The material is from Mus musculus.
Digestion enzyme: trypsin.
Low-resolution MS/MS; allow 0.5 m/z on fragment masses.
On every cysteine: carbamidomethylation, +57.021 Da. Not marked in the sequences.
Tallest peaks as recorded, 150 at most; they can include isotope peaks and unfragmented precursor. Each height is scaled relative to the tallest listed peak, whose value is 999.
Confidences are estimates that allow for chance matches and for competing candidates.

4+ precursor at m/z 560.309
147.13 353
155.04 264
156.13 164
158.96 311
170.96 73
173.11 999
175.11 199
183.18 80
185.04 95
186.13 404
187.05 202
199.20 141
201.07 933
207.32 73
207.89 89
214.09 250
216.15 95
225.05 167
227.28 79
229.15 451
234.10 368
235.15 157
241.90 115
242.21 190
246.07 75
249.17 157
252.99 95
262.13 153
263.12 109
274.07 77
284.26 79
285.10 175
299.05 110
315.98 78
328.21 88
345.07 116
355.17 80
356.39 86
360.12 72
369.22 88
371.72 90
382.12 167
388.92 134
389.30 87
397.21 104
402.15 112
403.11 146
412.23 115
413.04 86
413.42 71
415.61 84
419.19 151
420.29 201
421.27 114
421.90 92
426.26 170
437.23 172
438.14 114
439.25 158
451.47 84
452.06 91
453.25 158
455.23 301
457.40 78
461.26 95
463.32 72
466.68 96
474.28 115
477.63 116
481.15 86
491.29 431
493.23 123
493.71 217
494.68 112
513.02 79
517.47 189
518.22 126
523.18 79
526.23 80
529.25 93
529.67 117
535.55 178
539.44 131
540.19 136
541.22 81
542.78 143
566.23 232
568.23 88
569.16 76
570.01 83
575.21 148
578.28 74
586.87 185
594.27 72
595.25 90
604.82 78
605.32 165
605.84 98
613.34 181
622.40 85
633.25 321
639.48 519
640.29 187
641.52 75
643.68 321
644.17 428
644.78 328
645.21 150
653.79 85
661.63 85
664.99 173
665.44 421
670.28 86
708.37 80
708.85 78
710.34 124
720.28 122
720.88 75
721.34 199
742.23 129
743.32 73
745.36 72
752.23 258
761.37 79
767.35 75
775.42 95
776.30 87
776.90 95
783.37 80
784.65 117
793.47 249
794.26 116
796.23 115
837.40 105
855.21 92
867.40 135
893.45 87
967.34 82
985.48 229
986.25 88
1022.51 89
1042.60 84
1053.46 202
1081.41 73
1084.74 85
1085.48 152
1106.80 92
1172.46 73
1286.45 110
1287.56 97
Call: NVKLIALSIDSVEDHLAWSK 99%
Modifications: none
Molecular formula: C101H164N26O31
Calculated mass: 2237.2056 Da
Share of listed intensity explained: 20%
From protein: Peroxiredoxin-6 (Prdx6, O08709)
Organism: Mus musculus
Observed mass: 2237.207 Da
Residues the ladder does not order: L7-I9, D10-S11, E13-L16
Annotation: y1 = 147.13 | immonium W = 158.96 | a2 = 186.13 | b2 = 214.09 | y2 = 234.10 | y4++ = 246.07 | y3 = 420.29 | b4 = 455.23 | y4 = 491.29 | b5 = 568.23 | y17+++ = 633.25 | b6 = 639.48 | b6 M+1 = 640.29 | y11++ = 644.17 | y19+++ = 708.85 | y8 = 985.48 | y9 = 1084.74